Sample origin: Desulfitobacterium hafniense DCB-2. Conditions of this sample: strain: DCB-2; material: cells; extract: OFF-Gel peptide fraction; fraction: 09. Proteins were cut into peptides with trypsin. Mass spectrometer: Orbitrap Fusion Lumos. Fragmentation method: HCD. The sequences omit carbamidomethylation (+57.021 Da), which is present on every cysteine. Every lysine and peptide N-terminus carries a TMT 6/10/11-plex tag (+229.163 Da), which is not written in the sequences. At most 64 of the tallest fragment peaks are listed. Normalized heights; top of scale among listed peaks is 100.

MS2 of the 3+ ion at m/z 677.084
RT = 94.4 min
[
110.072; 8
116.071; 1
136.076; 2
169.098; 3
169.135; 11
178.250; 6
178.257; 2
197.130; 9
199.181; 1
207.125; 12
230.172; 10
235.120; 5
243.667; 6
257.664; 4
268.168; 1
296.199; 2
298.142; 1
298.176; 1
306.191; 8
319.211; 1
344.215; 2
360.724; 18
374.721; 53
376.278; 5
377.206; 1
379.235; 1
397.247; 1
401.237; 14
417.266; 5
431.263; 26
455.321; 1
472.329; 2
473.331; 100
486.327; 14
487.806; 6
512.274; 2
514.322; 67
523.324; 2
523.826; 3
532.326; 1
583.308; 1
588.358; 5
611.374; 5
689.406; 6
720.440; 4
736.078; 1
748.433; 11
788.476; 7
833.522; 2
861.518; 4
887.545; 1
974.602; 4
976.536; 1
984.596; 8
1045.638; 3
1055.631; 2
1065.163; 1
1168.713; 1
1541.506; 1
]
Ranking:
1. NGIPHLLAPVVTDPK (0.65)
2. NGIPHLIAPVVTDPK (0.30)
The I/L forms fit the peaks equally well.
Ions assigned (best match): 376.28 [y1] | 473.33 [y2] | 588.36 [y3] | 689.41 [y4] | 788.48 [y5] | 887.55 [y6] | 984.60 [y7] | 1055.63 [y8] | 1168.71 [y9] | 344.22 [b1] | 401.24 [b2] | 514.32 [b3] | 611.37 [b4] | 748.43 [b5] | 374.72 [b5²⁺] | 861.52 [b6] | 431.26 [b6²⁺] | 974.60 [b7] | 487.81 [b7²⁺] | 1045.64 [b8] | 523.32 [b8²⁺] | 455.32 [y2-H2O] | 486.33 [a3] | 720.44 [a5] | 833.52 [a6] | 169.10 [int AP] | 169.14 [int PV-CO] | 197.13 [int PV] | 207.13 [int PH-CO] | 235.12 [int PH] | 268.17 [int GIP] | 296.20 [int PVV] | 397.25 [int PVVT] | 512.27 [int PVVTD] | 532.33 [int PHLLA] | 110.07 [imm. H] | 230.17 [tag ion]